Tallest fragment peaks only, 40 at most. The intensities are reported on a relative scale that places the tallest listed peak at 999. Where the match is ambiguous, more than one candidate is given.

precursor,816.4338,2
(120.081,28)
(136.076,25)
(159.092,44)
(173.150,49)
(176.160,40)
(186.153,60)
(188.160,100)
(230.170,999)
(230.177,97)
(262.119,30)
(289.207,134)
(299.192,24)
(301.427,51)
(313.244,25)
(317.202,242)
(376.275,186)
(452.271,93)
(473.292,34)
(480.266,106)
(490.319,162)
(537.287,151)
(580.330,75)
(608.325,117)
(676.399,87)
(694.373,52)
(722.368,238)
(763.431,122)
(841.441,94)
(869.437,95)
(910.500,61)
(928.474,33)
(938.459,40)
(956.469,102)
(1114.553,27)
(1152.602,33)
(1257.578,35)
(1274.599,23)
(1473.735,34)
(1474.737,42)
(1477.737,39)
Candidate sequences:
#1 (+229.16)-SYGANFSWNK(+229.16) (prob. 99%)
Formula: C70[13C]8H112N16[15N]2O20
Precursor error: +1.3 ppm
Bond coverage: 9 of 9
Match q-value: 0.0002
Organism: Mus musculus
Observed mass: 1630.853 Da
Explained peaks:
376.275  y1
490.319  y2
676.399  y3
763.431  y4
910.500  y5
1152.602  y8
317.202  b1
480.266  b2
537.287  b3
608.325  b4
722.368  b5
869.437  b6
956.469  b7
473.292  y2-NH3
938.459  b7-H2O
289.207  a1
452.271  a2
580.330  a4
694.373  a5
841.441  a6
928.474  a7
262.119  internal NF
120.081  F immonium
136.076  Y immonium
159.092  W immonium
230.170  intact tag

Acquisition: Taxon: Mus musculus. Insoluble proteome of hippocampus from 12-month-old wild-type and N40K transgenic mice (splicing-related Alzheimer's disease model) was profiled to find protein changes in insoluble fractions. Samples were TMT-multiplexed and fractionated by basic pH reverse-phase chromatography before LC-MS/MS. Sample conditions: run type: fraction series; material: hippocampus; time: 12 months of age; extract: RIPA-insoluble fraction (8 M urea, 2% SDS); tmt mix: wild type and N40K transgenic; fraction: 25. The digestion used trypsin. The fragmentation method was HCD, and the measurements were made on Q Exactive HF.